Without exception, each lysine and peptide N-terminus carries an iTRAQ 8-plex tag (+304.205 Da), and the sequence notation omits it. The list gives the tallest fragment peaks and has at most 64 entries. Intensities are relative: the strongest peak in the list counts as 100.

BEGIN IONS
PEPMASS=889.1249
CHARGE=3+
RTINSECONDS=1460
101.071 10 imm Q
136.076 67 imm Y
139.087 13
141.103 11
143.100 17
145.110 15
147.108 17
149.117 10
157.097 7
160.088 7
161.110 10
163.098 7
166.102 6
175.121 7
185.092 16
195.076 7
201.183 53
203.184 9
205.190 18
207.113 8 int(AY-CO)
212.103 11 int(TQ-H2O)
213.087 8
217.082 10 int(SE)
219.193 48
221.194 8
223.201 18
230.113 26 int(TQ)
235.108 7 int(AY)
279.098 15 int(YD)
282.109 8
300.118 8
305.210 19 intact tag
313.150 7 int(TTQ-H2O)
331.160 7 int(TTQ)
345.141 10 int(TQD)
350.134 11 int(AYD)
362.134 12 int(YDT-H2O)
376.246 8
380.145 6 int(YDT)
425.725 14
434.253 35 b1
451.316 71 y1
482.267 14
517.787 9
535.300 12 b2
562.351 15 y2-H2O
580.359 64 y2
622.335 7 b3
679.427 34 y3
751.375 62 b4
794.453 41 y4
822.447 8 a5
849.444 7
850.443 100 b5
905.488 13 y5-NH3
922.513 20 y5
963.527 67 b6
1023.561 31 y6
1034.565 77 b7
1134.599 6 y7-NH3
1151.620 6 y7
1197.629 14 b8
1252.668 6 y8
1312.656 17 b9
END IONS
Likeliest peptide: ETSEVLAYDTTQTQDVEK
Reliability: very high, 99%
Calculated monoisotopic mass: 2664.3591 Da; Precursor mass error: -2.4 ppm; Intensity explained: 71%; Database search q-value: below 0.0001; Source protein: NADH dehydrogenase [ubiquinone] 1 alpha subcomplex subunit 10, mitochondrial (A0A3Q1EU96); Protein positions: 251-268; Precursor neutral mass: 2664.353 Da; Order not shown by the fragments: none

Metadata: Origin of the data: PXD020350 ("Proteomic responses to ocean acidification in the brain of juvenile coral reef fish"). Organism(s): Acanthochromis polyacanthus. Conditions of this sample: material: whole brain; time: juvenile, 5 weeks old; extract: protein, tryptic peptides, SCX fractionated; mixed channels: control and elevated CO2 (short-term, long-term, inter-generational) for sensitive and tolerant parental phenotypes. The proteins underwent trypsin digestion. The measurements were made on Q Exactive HF.